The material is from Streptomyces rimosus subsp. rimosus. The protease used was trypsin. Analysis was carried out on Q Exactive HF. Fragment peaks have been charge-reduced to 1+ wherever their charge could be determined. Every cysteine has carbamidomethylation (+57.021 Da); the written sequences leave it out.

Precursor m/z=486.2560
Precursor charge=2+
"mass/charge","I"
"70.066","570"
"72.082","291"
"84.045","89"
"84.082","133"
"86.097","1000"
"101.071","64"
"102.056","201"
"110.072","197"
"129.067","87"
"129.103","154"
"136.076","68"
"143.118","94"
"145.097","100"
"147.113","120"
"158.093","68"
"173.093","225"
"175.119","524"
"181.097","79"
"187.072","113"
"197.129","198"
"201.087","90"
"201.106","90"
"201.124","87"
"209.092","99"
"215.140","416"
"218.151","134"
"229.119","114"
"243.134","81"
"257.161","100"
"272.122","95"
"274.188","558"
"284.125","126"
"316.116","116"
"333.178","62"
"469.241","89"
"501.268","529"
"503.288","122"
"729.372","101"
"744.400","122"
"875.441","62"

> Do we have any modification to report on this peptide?
No, there is none to report.

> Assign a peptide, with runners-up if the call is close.
EILDPADAK, firm

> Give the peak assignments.
  70.066 immonium P
  84.045 immonium E-H2O
  84.082 immonium K-NH3
  86.097 immonium L/I
  102.056 a1
  129.103 y1-H2O
  147.113 y1
  187.072 internal AD
  201.124 y2-NH3
  215.140 a2
  218.151 y2
  229.119 internal LD
  243.134 b2
  284.125 internal DPA
  333.178 y3
  501.268 y5
  729.372 y7

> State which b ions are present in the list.
b2.

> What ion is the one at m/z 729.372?
The peak at m/z 729.372 comes from y7, that is, the last 7 residues (LDPADAK), charge 1+.

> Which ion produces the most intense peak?
m/z 86.097: immonium L/I, the immonium ion of leucine or isoleucine.